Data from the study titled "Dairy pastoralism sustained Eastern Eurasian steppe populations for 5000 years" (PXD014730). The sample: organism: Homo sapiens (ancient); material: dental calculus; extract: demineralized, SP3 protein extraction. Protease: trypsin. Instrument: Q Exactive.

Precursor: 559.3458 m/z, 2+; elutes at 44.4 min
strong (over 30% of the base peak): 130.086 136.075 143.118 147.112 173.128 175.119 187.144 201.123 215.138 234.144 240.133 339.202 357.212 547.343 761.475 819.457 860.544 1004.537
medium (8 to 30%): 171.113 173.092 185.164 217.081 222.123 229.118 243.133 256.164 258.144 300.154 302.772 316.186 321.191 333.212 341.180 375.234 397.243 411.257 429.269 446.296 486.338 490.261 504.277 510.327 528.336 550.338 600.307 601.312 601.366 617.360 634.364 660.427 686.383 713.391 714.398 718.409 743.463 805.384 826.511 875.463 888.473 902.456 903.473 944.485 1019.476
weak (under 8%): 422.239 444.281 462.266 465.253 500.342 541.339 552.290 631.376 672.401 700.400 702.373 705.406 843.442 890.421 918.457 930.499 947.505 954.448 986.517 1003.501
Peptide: EKVTLTLVSK (confidence 99%)
Modifications: none
Molecular formula: C50H92N12O16
Monoisotopic mass: 1116.6754 Da
Error: +1.5 ppm
Share of listed intensity explained: 36%
Cleavages seen: 8 of 9
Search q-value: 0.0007
Observed mass: 1116.677 Da
Residues whose order the peaks leave open: E1-K2
Peak labels: 130.086 (y1-NH3), 147.112 (y1), 234.144 (y2), 240.133 (b2-H2O), 258.144 (b2), 316.186 (y3-NH3), 333.212 (y3), 339.202 (b3-H2O), 357.212 (b3), 429.269 (y4-NH3), 446.296 (y4), 547.343 (y5), 550.338 (precursor-H2O++), 660.427 (y6), 743.463 (y7-H2O), 761.475 (y7), 860.544 (y8)